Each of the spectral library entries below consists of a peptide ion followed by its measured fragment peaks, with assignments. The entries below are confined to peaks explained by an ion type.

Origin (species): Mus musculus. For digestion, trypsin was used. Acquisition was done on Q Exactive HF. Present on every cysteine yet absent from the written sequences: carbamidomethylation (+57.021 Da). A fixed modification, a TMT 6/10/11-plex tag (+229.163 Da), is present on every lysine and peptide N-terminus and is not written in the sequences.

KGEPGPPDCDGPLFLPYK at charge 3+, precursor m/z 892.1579
120.081 84 imm F
136.076 141 imm Y
155.082 84 internal PG
183.149 65 internal PL-CO
211.144 109 internal PL
213.087 59 internal PD
230.170 834 intact tag
310.140 55 internal PPD
358.212 53 internal PLF
376.276 853 y1
387.250 260 b3++
435.776 64 b4++
464.287 234 b5++
512.814 143 b6++
539.339 322 y2
585.196 103 internal PPDCD
587.428 120 b1
618.853 299 b8++
636.392 999 y3
644.449 64 b2
745.498 147 a3
747.376 50 b10-H2O++
749.476 213 y4
756.382 234 b10++
773.493 342 b3
784.893 214 b11++
833.419 88 b12++
889.960 49 b13++
890.467 85 b13++ isotope
896.544 101 y5
927.567 152 b5
Match confidence: very high

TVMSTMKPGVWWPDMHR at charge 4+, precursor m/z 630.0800
155.082 94 internal PG
158.093 104 y1-NH3
159.092 737 imm W
175.119 440 y1
213.087 49 internal PD
230.170 999 intact tag
254.150 61 internal PGV
269.106 63 internal MH
295.151 59 y2-NH3
312.178 46 y2
328.153 53 y5++
331.218 120 b1
430.286 145 b2
443.218 351 y3
558.245 120 y4
561.327 106 b3
619.356 294 b7++
638.271 43 y5-NH3
648.359 43 b4
655.298 414 y5
696.394 226 b9++
731.396 49 b5-H2O
745.927 127 b10++
749.407 66 b5
841.378 53 y6
Match confidence: very high